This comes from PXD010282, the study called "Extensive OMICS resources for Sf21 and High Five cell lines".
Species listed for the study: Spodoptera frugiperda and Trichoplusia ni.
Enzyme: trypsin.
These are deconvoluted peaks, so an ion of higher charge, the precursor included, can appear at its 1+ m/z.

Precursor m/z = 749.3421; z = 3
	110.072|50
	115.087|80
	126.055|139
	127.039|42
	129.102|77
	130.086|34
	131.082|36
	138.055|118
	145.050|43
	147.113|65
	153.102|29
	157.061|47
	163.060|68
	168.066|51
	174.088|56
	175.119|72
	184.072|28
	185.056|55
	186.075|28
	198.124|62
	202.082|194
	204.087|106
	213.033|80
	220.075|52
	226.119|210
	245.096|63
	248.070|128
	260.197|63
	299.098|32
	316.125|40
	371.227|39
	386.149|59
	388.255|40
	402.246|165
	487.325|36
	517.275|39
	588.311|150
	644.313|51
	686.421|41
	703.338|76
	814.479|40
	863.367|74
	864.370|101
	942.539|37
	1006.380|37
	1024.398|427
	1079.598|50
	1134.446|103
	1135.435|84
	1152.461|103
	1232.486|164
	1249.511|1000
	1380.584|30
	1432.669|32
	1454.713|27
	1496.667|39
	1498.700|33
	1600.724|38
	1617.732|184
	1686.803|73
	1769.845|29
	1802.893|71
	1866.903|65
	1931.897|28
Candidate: NSNPM(ox)TMNNM(ox)HQQAQVQLK, probability 0.75; alternatively NSNPMTM(ox)NNM(ox)HQQAQVQLK, probability 0.15; alternatively NSNPM(ox)TM(ox)NNMHQQAQVQLK, probability 0.10
Ions assigned (best match): 110.072 [imm H]; 129.102 [y1-18]; 130.086 [y1-17]; 147.113 [y1]; 174.088 [a2]; 184.072 [b2-18]; 185.056 [b2-17]; 202.082 [b2]; 260.197 [y2]; 299.098 [b3-17]; 316.125 [b3]; 371.227 [y3-17]; 388.255 [y3]; 487.325 [y4]; 686.421 [y6]; 814.479 [y7]; 942.539 [y8]; 1079.598 [y9]; 1454.713 [y12]; 1686.803 [y14]; 1769.845 [y15-64]; 1866.903 [y16-64]